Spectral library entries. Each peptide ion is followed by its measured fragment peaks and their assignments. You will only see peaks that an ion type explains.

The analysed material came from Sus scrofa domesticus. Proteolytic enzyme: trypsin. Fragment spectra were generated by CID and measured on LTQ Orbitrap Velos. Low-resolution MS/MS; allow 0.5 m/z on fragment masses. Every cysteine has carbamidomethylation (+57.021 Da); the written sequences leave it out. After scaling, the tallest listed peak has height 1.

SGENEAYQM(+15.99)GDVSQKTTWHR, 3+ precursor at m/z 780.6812
274.2:0.11 (b3)
498.4:0.25 (y3)
571.9:0.49 (y9 2+)
588.3:0.11 (b6)
648.9:0.08 (y11-H2O 2+)
658.3:0.41 (y11 2+)
682.5:0.19 (y5-H2O)
700.4:0.16 (y5)
731.7:0.54 (y12 2+)
746.1:0.08 (y19-H2O 3+)
751.5:0.23 (b7)
795.5:0.11 (y13 2+)
828.6:0.17 (y6)
877.3:1.00 (y14 2+)
879.7:0.17 (b8)
912.4:0.44 (y15 2+)
1198.4:0.24 (b11)
Estimated probability: 0.99

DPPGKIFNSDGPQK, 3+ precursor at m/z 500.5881
185.1:0.20 (a2)
213.1:0.10 (b2)
429.7:0.11 (y4 or y12 3+)
462.4:0.04 (y13 3+)
544.2:0.04 (y5)
596.0:0.02 (y11 2+)
631.4:0.05 (y6)
635.5:0.05 (y12-H2O 2+)
644.6:1.00 (y12 2+)
745.5:0.02 (y7)
Estimated probability: 0.99